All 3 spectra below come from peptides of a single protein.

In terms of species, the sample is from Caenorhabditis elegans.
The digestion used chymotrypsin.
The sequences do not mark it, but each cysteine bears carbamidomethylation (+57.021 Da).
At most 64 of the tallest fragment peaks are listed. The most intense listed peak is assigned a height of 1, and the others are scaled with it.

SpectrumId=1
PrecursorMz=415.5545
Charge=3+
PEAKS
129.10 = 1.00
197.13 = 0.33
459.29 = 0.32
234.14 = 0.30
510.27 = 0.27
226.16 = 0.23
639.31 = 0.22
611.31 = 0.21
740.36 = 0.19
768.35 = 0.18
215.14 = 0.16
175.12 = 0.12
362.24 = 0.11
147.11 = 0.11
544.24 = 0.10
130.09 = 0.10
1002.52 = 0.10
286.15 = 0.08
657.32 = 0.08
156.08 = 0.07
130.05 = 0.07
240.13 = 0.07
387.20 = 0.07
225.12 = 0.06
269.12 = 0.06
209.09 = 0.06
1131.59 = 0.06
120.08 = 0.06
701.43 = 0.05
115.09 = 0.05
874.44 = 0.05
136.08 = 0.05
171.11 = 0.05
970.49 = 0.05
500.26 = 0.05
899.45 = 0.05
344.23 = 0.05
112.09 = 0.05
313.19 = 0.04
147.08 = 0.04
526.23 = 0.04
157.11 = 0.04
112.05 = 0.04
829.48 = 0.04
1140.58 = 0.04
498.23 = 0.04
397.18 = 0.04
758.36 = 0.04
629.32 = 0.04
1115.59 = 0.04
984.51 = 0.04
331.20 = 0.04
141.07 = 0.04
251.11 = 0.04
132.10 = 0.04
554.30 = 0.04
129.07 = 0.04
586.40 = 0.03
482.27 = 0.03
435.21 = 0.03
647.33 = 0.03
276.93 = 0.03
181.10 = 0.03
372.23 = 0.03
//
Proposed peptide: ELEREEPKSK
Confidence: almost certain
What each peak is: 129.10 y1-H2O+, 459.29 y4+, 234.14 y2+, 510.27 b4-H2O+, 639.31 b5-H2O+, 768.35 b6-H2O+, 215.14 a2+, 362.24 y3+, 147.11 y1+, 544.24 int EREE, 130.09 y1-NH3+, 1002.52 y8+, 657.32 b5+, 225.12 b2-H2O+, 344.23 y3-H2O+, 112.09 imm(R-NH3), 313.19 int PKS, 629.32 a5+, 984.51 y8-H2O+

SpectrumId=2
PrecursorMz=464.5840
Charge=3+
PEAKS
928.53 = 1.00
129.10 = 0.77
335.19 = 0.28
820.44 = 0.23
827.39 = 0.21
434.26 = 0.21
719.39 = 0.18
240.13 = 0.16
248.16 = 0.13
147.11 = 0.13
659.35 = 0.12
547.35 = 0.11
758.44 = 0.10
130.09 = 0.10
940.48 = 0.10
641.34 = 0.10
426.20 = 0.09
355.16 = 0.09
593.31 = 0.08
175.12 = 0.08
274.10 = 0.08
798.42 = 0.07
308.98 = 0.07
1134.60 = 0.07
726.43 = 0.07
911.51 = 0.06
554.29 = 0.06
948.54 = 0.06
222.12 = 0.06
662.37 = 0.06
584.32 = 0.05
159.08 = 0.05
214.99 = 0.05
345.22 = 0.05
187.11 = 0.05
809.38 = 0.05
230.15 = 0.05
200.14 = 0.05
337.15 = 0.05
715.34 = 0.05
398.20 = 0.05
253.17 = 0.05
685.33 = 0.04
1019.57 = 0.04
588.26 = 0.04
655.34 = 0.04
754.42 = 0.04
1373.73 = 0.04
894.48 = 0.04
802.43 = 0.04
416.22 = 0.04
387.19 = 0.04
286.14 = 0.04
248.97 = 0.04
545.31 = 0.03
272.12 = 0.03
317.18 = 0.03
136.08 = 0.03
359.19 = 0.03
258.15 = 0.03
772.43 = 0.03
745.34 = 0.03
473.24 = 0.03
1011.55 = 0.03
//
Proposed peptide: EKDAKTGDIVSTK
Confidence: almost certain
What each peak is: 129.10 y1-H2O+, 335.19 y3+, 820.44 y8+, 827.39 b8-H2O+, 434.26 y4+, 719.39 y7+, 240.13 b2-H2O+, 248.16 y2+, 147.11 y1+, 547.35 y5+, 130.09 y1-NH3+, 940.48 b9-H2O+, 426.20 b4-H2O+, 355.16 b3-H2O+, 274.10 int TGD, 1134.60 y11+, 554.29 b5-H2O+, 948.54 y9+, 662.37 y6+, 230.15 a2+, 1019.57 y10+, 655.34 b6-H2O+, 802.43 y8-H2O+, 416.22 int DAKT, 387.19 int TGDI, 286.14 int GDI, 317.18 y3-H2O+, 258.15 b2+

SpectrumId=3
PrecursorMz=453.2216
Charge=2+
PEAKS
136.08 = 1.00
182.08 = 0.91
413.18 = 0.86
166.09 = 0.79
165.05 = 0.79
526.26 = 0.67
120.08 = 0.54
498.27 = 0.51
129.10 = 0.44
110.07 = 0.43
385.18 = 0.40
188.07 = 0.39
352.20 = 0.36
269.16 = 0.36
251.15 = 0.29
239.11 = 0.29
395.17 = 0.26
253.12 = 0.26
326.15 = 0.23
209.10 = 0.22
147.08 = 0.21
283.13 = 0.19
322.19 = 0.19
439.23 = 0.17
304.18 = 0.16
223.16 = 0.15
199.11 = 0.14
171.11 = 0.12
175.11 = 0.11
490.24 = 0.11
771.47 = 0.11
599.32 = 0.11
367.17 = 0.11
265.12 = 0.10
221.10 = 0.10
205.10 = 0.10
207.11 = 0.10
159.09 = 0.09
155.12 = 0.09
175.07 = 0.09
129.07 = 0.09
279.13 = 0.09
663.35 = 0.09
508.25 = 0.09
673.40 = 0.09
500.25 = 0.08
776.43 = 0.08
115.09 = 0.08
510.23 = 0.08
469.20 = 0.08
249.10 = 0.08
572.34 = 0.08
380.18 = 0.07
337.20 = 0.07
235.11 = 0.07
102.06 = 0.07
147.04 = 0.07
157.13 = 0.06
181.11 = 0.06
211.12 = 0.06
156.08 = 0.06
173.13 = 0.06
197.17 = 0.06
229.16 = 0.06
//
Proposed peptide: SSTHLPTY
Confidence: almost certain
What each peak is: 136.08 imm(Y), 182.08 y1+, 413.18 b4+, 526.26 b5+, 498.27 a5+, 110.07 imm(H), 385.18 a4+, 352.20 int THL, 395.17 b4-H2O+, 326.15 int STH, 147.08 a2+, 283.13 y2+, 439.23 int STHL, 265.12 y2-H2O+, 175.07 b2+, 508.25 b5-H2O+, 380.18 y3+

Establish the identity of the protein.
Uncharacterized protein T20B12.3 (T20B12.3, P41843).

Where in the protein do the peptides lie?
ELEREEPKSK (37-46), EKDAKTGDIVSTK (75-87), SSTHLPTY (298-305).

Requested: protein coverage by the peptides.
31 of 504 residues (6%).